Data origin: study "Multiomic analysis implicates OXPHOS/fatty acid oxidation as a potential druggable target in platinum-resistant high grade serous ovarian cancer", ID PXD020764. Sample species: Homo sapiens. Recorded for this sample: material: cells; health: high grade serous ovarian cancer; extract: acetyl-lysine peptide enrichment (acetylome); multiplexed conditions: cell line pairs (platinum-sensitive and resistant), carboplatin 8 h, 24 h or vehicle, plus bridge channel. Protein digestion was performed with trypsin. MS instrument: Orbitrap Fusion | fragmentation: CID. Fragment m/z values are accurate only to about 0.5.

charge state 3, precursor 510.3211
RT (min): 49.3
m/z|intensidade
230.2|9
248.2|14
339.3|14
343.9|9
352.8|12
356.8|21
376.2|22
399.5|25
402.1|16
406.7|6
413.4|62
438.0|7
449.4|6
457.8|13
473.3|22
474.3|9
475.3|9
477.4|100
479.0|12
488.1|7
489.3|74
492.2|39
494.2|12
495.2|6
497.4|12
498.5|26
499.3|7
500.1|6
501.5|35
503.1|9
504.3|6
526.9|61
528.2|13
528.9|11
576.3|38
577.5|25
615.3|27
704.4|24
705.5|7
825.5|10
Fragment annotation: 376.2 -> y1 +K(+229.16), 576.3 -> y3 +VT, 704.4 -> y4 +Q, 352.8 -> y4++, 457.8 -> y6++ +PL, 615.3 -> b3 +(+229.16)-SK(+42.01)Q, 356.8 -> b4++ +P, 825.5 -> b5 +L, 413.4 -> b5++, 526.9 -> b7++ +QV, 343.9 -> y4-H2O++, 477.4 -> b6++ or y2, 705.5 -> y4 13C
First choice: (+229.16)-SK(+42.01)QPLQVTK(+229.16)
How sure: almost certain
Next best: none close
Elemental formula: C63[13C]8H123N15[15N]2O19
Theoretical neutral mass: 1527.9390 Da
Precursor error: +1.6 ppm
Cleavages seen: 6 of 8
Precursor neutral mass: 1527.941 Da
Order not fixed by the main ion series: S1-Q3